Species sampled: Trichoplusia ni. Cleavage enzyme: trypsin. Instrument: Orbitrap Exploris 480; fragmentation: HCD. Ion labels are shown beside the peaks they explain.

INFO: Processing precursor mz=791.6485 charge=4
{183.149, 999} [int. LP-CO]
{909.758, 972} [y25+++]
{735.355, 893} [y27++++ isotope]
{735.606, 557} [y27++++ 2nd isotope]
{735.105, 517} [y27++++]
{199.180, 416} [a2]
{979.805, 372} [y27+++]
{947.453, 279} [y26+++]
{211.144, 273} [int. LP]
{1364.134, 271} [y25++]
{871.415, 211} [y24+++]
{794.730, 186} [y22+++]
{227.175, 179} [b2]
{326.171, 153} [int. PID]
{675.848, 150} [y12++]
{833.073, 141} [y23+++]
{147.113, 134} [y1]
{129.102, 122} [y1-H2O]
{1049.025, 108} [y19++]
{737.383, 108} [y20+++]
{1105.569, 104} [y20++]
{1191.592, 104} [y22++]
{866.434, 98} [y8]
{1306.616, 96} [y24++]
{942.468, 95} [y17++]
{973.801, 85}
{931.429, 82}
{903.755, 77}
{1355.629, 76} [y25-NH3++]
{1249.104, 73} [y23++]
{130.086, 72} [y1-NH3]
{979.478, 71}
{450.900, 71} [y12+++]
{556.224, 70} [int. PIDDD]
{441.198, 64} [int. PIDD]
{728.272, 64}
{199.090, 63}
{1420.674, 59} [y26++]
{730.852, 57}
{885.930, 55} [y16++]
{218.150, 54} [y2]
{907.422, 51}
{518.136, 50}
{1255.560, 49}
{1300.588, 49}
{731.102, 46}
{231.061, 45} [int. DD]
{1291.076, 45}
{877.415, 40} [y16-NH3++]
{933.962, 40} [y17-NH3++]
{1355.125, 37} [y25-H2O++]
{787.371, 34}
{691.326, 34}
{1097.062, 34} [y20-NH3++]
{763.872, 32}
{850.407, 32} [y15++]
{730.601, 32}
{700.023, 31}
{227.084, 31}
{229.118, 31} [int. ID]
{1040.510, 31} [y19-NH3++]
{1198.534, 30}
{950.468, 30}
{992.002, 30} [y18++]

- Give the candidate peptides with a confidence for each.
  ILPIDDDGDINVIASFDRRGDNVYTGNAK, 99%